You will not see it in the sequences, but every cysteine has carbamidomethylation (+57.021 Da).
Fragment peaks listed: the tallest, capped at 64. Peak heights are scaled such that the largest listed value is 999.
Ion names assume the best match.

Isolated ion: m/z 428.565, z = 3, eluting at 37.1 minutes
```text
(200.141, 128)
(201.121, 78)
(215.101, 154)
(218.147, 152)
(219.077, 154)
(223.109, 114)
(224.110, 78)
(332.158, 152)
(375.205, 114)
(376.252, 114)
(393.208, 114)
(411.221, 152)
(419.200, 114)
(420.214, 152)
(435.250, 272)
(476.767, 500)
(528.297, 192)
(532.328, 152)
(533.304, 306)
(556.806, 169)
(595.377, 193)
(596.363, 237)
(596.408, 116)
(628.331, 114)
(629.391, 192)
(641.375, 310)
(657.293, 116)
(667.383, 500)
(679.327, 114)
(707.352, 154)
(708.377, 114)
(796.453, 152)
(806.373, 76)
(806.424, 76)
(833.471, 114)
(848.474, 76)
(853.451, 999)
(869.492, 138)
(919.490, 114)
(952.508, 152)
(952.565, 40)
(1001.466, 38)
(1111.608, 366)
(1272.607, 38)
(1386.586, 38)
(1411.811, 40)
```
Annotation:
218.147 y2
596.363 y6
667.383 y7
853.451 y9
952.508 y10
476.767 y10(2+)
533.304 y11(2+)
219.077 b2
332.158 b3
201.121 y2-NH3
Call: SMIVGEAGHALAK - 99%
PTMs: none
Chemical formula: C55H94N16O17S
Monoisotopic mass: 1282.6704 Da
Intensity explained: 40%
Bonds covered: 6 of 12
Precursor neutral mass: 1282.673 Da

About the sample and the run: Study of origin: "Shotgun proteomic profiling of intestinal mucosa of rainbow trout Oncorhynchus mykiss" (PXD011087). Sample from Oncorhynchus mykiss. Posterior intestinal mucosa scraped, pooled from 3 fish, lysed in urea/thiourea/CHAPS buffer, FASP digestion with trypsin/Lys-C, iRT peptides spiked; microflow C18 LC on TripleTOF 5600+, information-dependent acquisition (Top-40) for library, SWATH for quantification. Recorded for this sample: material: posterior intestinal mucosa; treatment: Yersinia ruckeri biotype 2 (A7959-11) bath exposure; time: 3 days post exposure; extract: FASP tryptic digest. Proteins were cut into peptides with trypsin. What were the spectra measured on? TripleTOF 5600.